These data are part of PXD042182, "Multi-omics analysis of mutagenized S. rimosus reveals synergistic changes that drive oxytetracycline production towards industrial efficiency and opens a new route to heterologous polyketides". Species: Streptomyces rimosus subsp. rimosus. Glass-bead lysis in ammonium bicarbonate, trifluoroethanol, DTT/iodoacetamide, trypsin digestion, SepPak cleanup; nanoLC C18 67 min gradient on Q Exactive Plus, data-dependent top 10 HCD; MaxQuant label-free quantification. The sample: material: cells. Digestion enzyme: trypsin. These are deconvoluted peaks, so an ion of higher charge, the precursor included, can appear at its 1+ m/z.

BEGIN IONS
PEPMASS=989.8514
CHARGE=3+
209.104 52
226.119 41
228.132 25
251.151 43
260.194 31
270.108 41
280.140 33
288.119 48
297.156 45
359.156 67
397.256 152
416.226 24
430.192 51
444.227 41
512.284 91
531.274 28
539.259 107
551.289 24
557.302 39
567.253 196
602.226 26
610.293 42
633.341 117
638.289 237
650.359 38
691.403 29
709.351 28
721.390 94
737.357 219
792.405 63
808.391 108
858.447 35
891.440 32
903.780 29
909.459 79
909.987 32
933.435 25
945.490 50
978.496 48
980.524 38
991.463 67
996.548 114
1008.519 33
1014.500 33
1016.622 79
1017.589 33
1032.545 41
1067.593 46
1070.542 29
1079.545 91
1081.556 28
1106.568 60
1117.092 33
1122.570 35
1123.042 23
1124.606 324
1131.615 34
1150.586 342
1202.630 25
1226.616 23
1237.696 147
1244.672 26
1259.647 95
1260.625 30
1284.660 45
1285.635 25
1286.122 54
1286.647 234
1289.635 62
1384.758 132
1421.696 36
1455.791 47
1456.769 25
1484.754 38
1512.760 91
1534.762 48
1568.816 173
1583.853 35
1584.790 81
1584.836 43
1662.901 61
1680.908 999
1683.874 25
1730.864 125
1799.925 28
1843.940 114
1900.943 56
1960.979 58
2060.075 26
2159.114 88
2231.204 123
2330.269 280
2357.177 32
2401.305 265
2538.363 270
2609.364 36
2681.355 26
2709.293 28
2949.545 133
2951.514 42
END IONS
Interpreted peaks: y_2 +LK at 260.194; y_3 +H at 397.256; y_4 +D at 512.284; y_9 at 996.548; y_10 +A at 1067.593; y_11 +G at 1124.606; y_12 +L at 1237.696; y_13 +F at 1384.758; y_14 +A at 1455.791; y_16 +GA at 1583.853; y_17 +P at 1680.908; y_20++ +AAH at 980.524; y_23 +ATV at 2231.204; y_24 +V at 2330.269; y_25 +A at 2401.305; y_26 +H at 2538.363; y_27 +A at 2609.364; b_3 +ATD at 288.119; b_4 +A at 359.156; b_5 +A at 430.192; b_6 +H at 567.253; b_7 +A at 638.289; b_8 +V at 737.357; b_9 +A at 808.391; b_10 +T at 909.459; b_11 +V at 1008.519; b_12 +A at 1079.545; b_13 +A at 1150.586; b_17 at 1512.760; b_18++ +A at 792.405; b_19 +F at 1730.864; b_20 +L at 1843.940; b_21 +G at 1900.943; b_25++ at 1122.570; b_26 +L at 2357.177; y_17-H2O at 1662.901; b_3-H2O at 270.108; b_10-H2O at 891.440; b_12-H2O++ at 531.274; a_6 at 539.259; a_7 at 610.293; a_17 at 1484.754; internal-AH at 209.104; internal-PGA at 226.119; internal-NL at 228.132; internal-HL at 251.151; internal-AAH at 280.140; internal-PGAA at 297.156; internal-PGAAF at 444.227
Suggested sequence: ATDAAHAVATVAAHPGAAFLGAGTNLVDHLK
Reliability: confident, 99%
Close rivals: nothing close
Formula: C131H207N39O40
Theoretical neutral mass: 2966.5363 Da
Source protein: 4-hydroxybenzoyl-CoA reductase subunit beta (hcrB2, A0ABY3ZBE9)
Protein positions: 9-39
Precursor neutral mass: 2966.532 Da